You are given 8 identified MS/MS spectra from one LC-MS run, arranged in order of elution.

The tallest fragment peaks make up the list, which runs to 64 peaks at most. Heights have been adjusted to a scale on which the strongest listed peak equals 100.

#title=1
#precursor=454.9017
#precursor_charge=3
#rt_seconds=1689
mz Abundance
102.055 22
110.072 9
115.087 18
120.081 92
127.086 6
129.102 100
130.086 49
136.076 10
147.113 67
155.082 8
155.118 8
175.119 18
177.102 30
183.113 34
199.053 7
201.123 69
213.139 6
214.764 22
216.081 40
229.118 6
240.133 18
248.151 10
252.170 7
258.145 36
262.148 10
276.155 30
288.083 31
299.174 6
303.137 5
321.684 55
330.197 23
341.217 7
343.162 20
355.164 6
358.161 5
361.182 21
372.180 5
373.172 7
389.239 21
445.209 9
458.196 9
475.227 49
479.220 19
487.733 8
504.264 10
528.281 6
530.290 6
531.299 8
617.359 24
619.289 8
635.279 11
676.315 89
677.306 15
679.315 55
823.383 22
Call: KKEGPFGDDLEK - firm, 99%
Modifications: none; Mass error: +0.4 ppm
Interpreted peaks: 102.055 (imm. E), 120.081 (imm. F), 127.086 (int. GP-CO), 129.102 (b2++), 130.086 (y1-NH3), 147.113 (y1), 155.082 (int. GP), 201.123 (int. DL-CO), 229.118 (int. DL), 258.145 (y2-H2O), 262.148 (b5-NH3++), 276.155 (y2), 288.083 (int. GDD), 358.161 (int. DLE), 389.239 (y3), 479.220 (b9-NH3++), 487.733 (b9++), 504.264 (y4), 619.289 (y5), 676.315 (y6), 823.383 (y7)

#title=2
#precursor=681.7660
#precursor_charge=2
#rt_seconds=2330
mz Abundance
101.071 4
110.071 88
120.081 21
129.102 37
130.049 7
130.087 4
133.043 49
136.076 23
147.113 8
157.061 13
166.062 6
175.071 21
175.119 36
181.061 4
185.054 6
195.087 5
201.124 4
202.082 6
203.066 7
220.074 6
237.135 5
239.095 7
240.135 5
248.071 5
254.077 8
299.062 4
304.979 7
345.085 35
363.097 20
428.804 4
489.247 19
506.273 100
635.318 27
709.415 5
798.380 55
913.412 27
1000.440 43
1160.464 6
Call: DSC[+57.0215]SDYEPYAR - firm, 99%
Modifications: carbamidomethylation on C3; Mass error: -1.4 ppm
Interpreted peaks: 133.043 (imm. C(cam)), 136.076 (imm. Y), 175.071 (a2), 175.119 (y1), 185.054 (b2-H2O), 203.066 (b2), 220.074 (int. SC[+57.0215]-CO), 248.071 (int. SC[+57.0215]), 345.085 (b3-H2O), 363.097 (b3), 489.247 (y4-NH3), 506.273 (y4), 635.318 (y5), 798.380 (y6), 913.412 (y7), 1000.440 (y8), 1160.464 (y9)

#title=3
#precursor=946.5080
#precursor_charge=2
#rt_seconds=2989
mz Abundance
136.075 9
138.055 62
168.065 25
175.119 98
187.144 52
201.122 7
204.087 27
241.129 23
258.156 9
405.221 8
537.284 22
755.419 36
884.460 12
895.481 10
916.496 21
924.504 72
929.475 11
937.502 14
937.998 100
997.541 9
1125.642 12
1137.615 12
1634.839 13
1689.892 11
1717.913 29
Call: TRFTFNKLESVVASHR - good, 90%
Modifications: none; Mass error: -2.6 ppm
Interpreted peaks: 175.119 (y1), 241.129 (b2-NH3), 258.156 (b2), 405.221 (b3), 755.419 (y7), 884.460 (y8), 895.481 (b7), 937.502 (prec-H2O++), 937.998 (prec-NH3++), 997.541 (y9), 1125.642 (y10), 1137.615 (b9), 1717.913 (b15)

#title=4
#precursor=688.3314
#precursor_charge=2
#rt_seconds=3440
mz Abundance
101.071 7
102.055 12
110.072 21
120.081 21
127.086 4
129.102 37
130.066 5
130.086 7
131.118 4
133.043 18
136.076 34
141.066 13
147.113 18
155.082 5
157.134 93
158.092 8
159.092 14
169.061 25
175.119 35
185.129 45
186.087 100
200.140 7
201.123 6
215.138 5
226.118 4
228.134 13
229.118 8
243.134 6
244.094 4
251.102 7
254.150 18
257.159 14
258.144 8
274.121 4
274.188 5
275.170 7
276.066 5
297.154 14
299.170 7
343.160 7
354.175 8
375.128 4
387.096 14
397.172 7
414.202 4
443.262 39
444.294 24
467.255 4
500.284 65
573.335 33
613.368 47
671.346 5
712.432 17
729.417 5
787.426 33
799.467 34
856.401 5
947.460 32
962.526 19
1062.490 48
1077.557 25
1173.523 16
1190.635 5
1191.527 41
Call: ALEDC[+57.0215]VDEGLVR - firm, 99%
Modifications: carbamidomethylation on C5; Mass error: +2.4 ppm
Interpreted peaks: 102.055 (imm. E), 133.043 (imm. C(cam)), 157.134 (a2), 158.092 (y1-NH3), 175.119 (y1), 185.129 (b2), 257.159 (y2-NH3), 274.188 (y2), 444.294 (y4), 573.335 (y5), 671.346 (y6-NH3), 787.426 (y7), 947.460 (y8), 1062.490 (y9), 1173.523 (y10-H2O), 1191.527 (y10)

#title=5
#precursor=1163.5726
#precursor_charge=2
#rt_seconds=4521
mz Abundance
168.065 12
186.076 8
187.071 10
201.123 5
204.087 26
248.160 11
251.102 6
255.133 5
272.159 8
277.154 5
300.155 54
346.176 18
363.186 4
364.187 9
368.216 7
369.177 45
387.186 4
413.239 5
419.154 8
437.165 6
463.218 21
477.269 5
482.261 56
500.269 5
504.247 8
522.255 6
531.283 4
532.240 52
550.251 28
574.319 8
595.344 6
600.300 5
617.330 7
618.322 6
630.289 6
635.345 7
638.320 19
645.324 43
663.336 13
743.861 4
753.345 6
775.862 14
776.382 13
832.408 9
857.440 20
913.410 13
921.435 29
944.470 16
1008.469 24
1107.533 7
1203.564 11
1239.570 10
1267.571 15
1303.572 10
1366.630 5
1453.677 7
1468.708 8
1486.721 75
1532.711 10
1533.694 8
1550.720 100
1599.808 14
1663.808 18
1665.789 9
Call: DAIYSILPSVC[+57.0215]VSPADM[+15.9949]KDTK - firm, 99%
Modifications: carbamidomethylation on C11 and oxidation on M17; Mass error: +3.2 ppm
Interpreted peaks: 187.071 (b2), 201.123 (int. SI), 248.160 (y2), 251.102 (int. YS), 272.159 (a3), 277.154 (int. IY), 300.155 (b3), 346.176 (int. IYS-H2O), 363.186 (y3), 364.187 (int. IYS), 463.218 (b4), 477.269 (int. IYSI), 522.255 (a5), 532.240 (b5-H2O), 550.251 (b5), 574.319 (y5-CH4SO), 630.289 (int. PSVC[+57.0215]VS), 638.320 (y5), 645.324 (b6-H2O), 663.336 (b6), 743.861 (y14-CH4SO++), 753.345 (y6), 775.862 (y14++), 832.408 (y15++), 857.440 (y8-CH4SO), 921.435 (y8), 944.470 (y9-CH4SO), 1008.469 (y9), 1107.533 (y10), 1203.564 (y11-CH4SO), 1267.571 (y11), 1366.630 (y12), 1453.677 (y13), 1486.721 (y14-CH4SO), 1532.711 (y14-H2O), 1533.694 (y14-NH3), 1550.720 (y14), 1599.808 (y15-CH4SO), 1663.808 (y15)

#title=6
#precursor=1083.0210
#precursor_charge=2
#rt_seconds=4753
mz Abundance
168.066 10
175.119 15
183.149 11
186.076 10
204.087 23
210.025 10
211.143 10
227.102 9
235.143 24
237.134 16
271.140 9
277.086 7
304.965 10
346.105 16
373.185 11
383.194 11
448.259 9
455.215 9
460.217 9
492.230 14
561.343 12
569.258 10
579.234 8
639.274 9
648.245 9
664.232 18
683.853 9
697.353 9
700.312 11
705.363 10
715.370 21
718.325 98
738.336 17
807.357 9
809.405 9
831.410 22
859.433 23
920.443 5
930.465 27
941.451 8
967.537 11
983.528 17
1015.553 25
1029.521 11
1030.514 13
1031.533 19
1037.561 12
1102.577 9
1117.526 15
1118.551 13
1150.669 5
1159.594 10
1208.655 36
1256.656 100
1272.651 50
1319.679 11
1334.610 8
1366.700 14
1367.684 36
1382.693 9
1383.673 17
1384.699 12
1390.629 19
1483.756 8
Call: EM[+15.9949]SFNGVQPGSPEEVLMGLK - good, 90%
Modifications: oxidation on M2; Mass error: +4.3 ppm
Interpreted peaks: 271.140 (int. NGV), 277.086 (b2), 346.105 (b3-H2O), 448.259 (y4), 455.215 (int. PEEV), 561.343 (y5), 664.232 (b6-H2O), 683.853 (y13-H2O++), 1015.553 (y9), 1102.577 (y10), 1159.594 (y11), 1256.656 (y12), 1366.700 (y13-H2O), 1367.684 (y13-NH3), 1384.699 (y13), 1483.756 (y14)

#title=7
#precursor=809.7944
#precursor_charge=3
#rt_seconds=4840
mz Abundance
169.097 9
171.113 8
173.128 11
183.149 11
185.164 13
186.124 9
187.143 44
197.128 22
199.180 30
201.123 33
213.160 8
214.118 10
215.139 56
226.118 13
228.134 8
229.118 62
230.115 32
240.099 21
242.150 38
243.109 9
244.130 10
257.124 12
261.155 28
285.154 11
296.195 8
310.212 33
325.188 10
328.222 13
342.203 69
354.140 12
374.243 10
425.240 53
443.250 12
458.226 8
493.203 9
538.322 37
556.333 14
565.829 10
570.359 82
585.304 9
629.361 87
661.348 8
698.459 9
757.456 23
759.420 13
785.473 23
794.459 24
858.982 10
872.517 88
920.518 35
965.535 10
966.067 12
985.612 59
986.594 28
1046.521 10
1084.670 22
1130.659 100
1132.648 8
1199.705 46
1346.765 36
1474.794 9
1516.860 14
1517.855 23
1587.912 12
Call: LTQQNVGVAGLFDVLSSKPVLNK - firm, 99%
Modifications: none; Mass error: +3.3 ppm
Interpreted peaks: 187.143 (a2), 197.128 (b2-H2O), 215.139 (b2), 228.134 (int. GVA), 242.150 (int. AGL), 244.130 (y2-NH3), 261.155 (y2), 285.154 (int. GVAG), 310.212 (int. PVL), 325.188 (b3-H2O), 374.243 (y3), 570.359 (y5), 585.304 (b5), 698.459 (y6), 785.473 (y7), 794.459 (y15++), 872.517 (y8), 985.612 (y9), 1084.670 (y10), 1199.705 (y11), 1346.765 (y12), 1516.860 (y14), 1517.855 (y14 M+1), 1587.912 (y15)

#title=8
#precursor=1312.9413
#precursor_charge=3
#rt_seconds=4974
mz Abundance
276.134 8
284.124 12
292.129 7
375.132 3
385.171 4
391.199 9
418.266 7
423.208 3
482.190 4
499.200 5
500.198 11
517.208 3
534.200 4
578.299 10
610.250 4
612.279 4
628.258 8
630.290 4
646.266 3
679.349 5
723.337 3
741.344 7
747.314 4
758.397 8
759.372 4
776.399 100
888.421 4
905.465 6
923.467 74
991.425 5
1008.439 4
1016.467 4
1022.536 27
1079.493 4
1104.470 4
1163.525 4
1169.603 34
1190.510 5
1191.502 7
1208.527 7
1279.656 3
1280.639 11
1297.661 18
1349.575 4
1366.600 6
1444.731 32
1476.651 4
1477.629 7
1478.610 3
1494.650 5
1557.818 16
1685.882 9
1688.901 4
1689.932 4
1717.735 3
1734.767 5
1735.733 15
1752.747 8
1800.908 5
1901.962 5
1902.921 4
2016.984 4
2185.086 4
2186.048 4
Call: QYVC[+57.0215]VDKDAESAQGSNPADTDGALFQFVFPTC[+57.0215]GTLK - firm, 99%
Modifications: carbamidomethylation on C4 and carbamidomethylation on C32; Mass error: +1.0 ppm
Interpreted peaks: 276.134 (int. FQ), 284.124 (int. PAD), 292.129 (b2), 375.132 (int. C[+57.0215]VD), 385.171 (int. PADT), 391.199 (b3), 418.266 (y4), 500.198 (int. PADTD), 517.208 (int. PTC[+57.0215]GT), 534.200 (b4-NH3), 578.299 (y5), 630.290 (int. PTC[+57.0215]GTL), 679.349 (y6), 747.314 (b6-H2O), 758.397 (y7-H2O), 759.372 (y7-NH3), 776.399 (y7), 905.465 (y8-H2O), 923.467 (y8), 991.425 (b8-NH3), 1008.439 (b8), 1022.536 (y9), 1079.493 (b9), 1169.603 (y10), 1190.510 (b23++), 1191.502 (b10-NH3), 1208.527 (b10), 1279.656 (y11-H2O), 1280.639 (y11-NH3), 1297.661 (y11), 1349.575 (b12-NH3), 1366.600 (b12), 1444.731 (y12), 1476.651 (b13-H2O), 1477.629 (b13-NH3), 1494.650 (b13), 1557.818 (y13), 1685.882 (y15), 1735.733 (b16-NH3), 1752.747 (b16), 1800.908 (y16), 1901.962 (y17), 2016.984 (y18), 2185.086 (y20)

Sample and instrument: The sample derives from Dreissena polymorpha. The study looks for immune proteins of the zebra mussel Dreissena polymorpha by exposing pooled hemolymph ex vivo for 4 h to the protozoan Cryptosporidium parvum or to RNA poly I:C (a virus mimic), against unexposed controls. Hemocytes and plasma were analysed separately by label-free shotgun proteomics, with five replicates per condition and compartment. The protease used was trypsin. Measured on Q Exactive HF.